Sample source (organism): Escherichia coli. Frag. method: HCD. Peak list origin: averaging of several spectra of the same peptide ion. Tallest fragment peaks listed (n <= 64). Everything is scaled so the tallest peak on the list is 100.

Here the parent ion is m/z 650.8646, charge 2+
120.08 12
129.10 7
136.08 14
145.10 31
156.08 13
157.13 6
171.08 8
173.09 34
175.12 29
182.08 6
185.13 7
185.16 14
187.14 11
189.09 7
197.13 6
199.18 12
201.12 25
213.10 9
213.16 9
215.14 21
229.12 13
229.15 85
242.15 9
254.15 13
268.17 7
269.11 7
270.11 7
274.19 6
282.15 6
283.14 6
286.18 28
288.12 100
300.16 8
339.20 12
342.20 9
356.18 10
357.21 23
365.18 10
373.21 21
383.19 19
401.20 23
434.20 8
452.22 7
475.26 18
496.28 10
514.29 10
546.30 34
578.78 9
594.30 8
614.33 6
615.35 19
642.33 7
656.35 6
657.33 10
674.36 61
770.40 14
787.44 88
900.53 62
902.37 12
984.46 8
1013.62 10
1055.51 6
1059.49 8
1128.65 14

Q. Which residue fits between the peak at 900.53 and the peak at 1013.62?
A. Here the gap is 113.09, a match for leucine or isoleucine (L/I) with its residue mass of 113.08.

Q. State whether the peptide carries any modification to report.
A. None.

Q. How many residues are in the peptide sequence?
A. 12 residues long.

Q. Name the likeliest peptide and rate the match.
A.
* TADILLQASNVR [near certain]

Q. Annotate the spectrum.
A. 288.12 is b3, 787.44 is y7, 900.53 is y8, 674.36 is y6, 173.09 is b2, 546.30 is y5, 145.10 is a2, 175.12 is y1, 201.12 is int DI-28, 401.20 is b4, 373.21 is a4, 383.19 is b4-18, 475.26 is y4, 1128.65 is y10, 229.12 is int DI, 1013.62 is y9, 514.29 is b5, 657.33 is y6-17, 496.28 is b5-18, 342.20 is int DIL, 242.15 is int LQ, 300.16 is int ADI, 270.11 is b3-18, 274.19 is y2, 656.35 is y6-18

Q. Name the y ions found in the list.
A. y1, y2, y4, y5, y6, y7, y8, y9 and y10.

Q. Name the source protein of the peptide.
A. Protein AsmA (asmA, P28249), residues 340 to 351.

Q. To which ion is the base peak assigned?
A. It is b3 at m/z 288.12: the first 3 residues (TAD), charge 1+.